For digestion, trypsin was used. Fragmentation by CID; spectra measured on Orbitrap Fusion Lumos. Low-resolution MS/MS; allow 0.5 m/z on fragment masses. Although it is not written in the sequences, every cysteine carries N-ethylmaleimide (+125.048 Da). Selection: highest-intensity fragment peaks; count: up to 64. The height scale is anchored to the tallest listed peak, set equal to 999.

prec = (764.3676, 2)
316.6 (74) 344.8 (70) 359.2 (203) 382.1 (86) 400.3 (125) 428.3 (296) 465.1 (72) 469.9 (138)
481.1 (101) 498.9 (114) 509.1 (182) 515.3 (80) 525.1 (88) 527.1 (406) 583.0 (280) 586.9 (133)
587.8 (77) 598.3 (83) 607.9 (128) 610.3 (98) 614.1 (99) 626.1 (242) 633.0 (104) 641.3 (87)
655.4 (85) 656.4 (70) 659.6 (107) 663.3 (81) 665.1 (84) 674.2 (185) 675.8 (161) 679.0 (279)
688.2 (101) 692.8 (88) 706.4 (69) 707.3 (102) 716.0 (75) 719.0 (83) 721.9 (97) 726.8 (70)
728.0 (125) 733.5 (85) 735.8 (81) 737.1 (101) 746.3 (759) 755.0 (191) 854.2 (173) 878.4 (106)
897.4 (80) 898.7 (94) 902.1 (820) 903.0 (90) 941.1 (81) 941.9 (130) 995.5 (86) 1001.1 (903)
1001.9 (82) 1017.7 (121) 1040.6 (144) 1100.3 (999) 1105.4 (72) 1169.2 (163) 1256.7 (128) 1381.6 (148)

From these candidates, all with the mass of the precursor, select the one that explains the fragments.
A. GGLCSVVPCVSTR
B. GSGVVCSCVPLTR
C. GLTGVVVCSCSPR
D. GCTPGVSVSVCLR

C
Number of matched b and y ions: 2 for A, 4 for B, 15 for C and 2 for D.

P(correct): 0.99
Annotation: y(3) (359.2); b(5) (428.3); b(6)-H2O (509.1); b(6) (527.1); b(7) (626.1); y(5) (674.2); y(12)-H2O²⁺ (726.8); y(12)²⁺ (735.8); b(8) (854.2); y(6) (902.1); y(6) 13C (903.0); y(7) (1001.1); y(8) (1100.3); b(10) (1169.2)